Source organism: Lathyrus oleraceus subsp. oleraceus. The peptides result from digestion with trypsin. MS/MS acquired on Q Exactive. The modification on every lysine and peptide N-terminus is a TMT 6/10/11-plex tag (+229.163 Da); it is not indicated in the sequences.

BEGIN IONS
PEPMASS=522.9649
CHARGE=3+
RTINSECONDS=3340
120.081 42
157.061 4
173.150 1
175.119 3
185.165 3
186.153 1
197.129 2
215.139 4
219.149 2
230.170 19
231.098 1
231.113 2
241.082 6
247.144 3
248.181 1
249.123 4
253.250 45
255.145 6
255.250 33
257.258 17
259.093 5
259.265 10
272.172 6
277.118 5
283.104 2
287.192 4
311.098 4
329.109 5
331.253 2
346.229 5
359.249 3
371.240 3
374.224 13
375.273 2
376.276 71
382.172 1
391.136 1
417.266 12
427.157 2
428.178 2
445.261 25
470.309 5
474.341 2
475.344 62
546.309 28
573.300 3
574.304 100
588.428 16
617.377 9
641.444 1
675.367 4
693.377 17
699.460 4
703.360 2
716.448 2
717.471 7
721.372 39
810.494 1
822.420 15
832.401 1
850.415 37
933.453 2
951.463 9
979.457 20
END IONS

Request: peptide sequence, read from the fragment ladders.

The precursor ion at m/z 522.9649 carries charge 3+, so its neutral mass is 1565.873 Da.

Starting from water plus a proton (19.018), the y series reads from the C-terminus:
y1 376.276: +357.258 = K(+229.16)
y2 475.344: +99.068 = V
y3 588.428: +113.084 = L/I
y4 717.471: +129.043 = E
Last y ion to MH+: 849.41 = residues not identified by this step

Reading from the N-terminal end, the b series starts at a proton (1.007):
b1 287.192: +286.185 = G with the terminal +229.16
b2 374.224: +87.032 = S
b3 445.261: +71.037 = A
b4 574.304: +129.043 = E
b5 721.372: +147.068 = F
b6 850.415: +129.043 = E
b7 979.457: +129.042 = E
MH+ minus water minus the last b ion: 569.41 = residues not identified by this step

GSAEFEELVK matches; calculated mass 1565.871 Da. The mass differences alone cannot distinguish L from I.

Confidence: 0.99
Matched peaks: 120.081 Imm-F, 230.170 whole tag, 231.098 internal EE-CO, 241.082 internal EE-H2O, 249.123 internal EF-CO, 259.093 internal EE, 277.118 internal EF, 287.192 b1, 346.229 a2, 359.249 y1-NH3, 374.224 b2, 376.276 y1, 417.266 a3, 445.261 b3, 475.344 y2, 546.309 a4, 574.304 b4, 588.428 y3, 693.377 a5, 699.460 y4-H2O, 703.360 b5-H2O, 717.471 y4, 721.372 b5, 822.420 a6, 832.401 b6-H2O, 850.415 b6, 951.463 a7, 979.457 b7